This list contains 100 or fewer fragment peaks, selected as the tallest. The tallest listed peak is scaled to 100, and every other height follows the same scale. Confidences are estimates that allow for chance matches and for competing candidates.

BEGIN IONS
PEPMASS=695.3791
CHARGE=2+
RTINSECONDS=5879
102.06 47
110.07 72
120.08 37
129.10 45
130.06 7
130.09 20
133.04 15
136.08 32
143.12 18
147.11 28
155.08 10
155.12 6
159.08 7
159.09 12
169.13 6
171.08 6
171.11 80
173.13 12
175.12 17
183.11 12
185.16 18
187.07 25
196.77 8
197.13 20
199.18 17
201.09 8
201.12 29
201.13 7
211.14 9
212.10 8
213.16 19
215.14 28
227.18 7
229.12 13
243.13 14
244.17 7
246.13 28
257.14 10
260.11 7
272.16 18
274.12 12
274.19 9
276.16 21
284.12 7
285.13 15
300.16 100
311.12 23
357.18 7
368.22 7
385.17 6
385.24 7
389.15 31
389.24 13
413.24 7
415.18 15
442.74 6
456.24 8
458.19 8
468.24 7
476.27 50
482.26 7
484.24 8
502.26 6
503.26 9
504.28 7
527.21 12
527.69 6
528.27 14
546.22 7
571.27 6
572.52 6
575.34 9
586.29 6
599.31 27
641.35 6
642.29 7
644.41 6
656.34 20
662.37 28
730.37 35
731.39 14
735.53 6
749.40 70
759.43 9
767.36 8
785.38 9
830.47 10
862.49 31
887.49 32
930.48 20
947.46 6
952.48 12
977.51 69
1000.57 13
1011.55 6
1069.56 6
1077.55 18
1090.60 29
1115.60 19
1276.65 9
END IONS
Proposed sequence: LGEIDLSSVSIEK
Confidence in the match: 0.99
Also possible: none found
Modifications: none
Formula: C60H104N14O23
Mass error: +2.7 ppm
Matched intensity: 41%
Protein: WD repeat domain 43 (wdr43, A0A8C4NTQ6)
Location: 422-434
Precursor neutral mass: 1388.744 Da
Order taken from the database: L1-G2
Annotated peaks: 300.16 -> b3 | 171.11 -> b2 | 749.40 -> y7 | 977.51 -> y9 | 476.27 -> y4 | 102.06 -> Imm-E | 129.10 -> y1-H2O | 862.49 -> y8 | 1090.60 -> y10 | 662.37 -> y6 | 147.11 -> y1 | 276.16 -> y2 | 130.09 -> y1-NH3 | 272.16 -> a3 | 143.12 -> a2 | 415.18 -> GEID internal | 528.27 -> b5 | 389.24 -> y3 | 575.34 -> y5 | 413.24 -> b4 | 385.24 -> a4 | 641.35 -> b6

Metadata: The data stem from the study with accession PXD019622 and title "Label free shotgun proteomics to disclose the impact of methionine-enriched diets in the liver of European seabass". The sample analysed here came from Dicentrarchus labrax. The sample: material: liver; time: 85 days of feeding. The protein sample was treated with trypsin for digestion. Instrument = Q Exactive.